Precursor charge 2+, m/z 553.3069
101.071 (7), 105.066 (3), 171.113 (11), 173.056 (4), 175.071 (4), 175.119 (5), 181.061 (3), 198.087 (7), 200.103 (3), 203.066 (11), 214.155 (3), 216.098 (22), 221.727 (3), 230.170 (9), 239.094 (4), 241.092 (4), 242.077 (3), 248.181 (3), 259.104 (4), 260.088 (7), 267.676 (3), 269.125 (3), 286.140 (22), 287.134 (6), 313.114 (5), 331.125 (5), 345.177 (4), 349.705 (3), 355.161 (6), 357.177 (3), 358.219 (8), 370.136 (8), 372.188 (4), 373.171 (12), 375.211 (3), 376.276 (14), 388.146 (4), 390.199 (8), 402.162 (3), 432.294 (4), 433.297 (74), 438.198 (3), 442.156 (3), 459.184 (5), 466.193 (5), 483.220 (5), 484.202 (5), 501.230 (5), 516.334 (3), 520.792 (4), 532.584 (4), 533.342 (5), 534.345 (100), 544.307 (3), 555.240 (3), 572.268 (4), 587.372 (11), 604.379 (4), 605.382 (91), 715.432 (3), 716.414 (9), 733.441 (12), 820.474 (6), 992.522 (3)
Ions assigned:
376.276 y1+
433.297 y2+
534.345 y3+
605.382 y4+
733.441 y5+
820.474 y6+
992.522 y8+
171.113 b2+
286.140 b3+
373.171 b4+
501.230 b5+
572.268 b6+
516.334 y3-H2O+
587.372 y4-H2O+
715.432 y5-H2O+
716.414 y5-NH3+
358.219 y5-H2O++
355.161 b4-H2O+
483.220 b5-H2O+
484.202 b5-NH3+
555.240 b6-NH3+
345.177 a4+
173.056 GD internal
175.071 DS-CO internal
198.087 SQ-H2O internal
200.103 QA internal
203.066 DS internal
216.098 SQ internal
242.077 GDS-H2O internal
260.088 GDS internal
269.125 SQA-H2O internal
287.134 SQA internal
313.114 DSQ-H2O internal
331.125 DSQ internal
388.146 GDSQ internal
402.162 DSQA internal
101.071 immonium Q
230.170 whole tag
Sequence: LGDSQATGK(+229.16)
How sure: high
Formula: C43[13C]4H81N12[15N]O17
Calculated monoisotopic mass: 1104.5978 Da
Mass error: +1.3 ppm
Intensity explained: 84%
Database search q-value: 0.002
Measured neutral mass: 1104.599 Da

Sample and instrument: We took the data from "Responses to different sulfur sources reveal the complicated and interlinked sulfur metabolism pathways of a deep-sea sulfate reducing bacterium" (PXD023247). Taxonomy: Oceanidesulfovibrio marinus. Sample conditions: run type: fraction series; strain: CS1; material: cells. Protease used: trypsin. Instrument: Q Exactive Plus; fragmentation: HCD.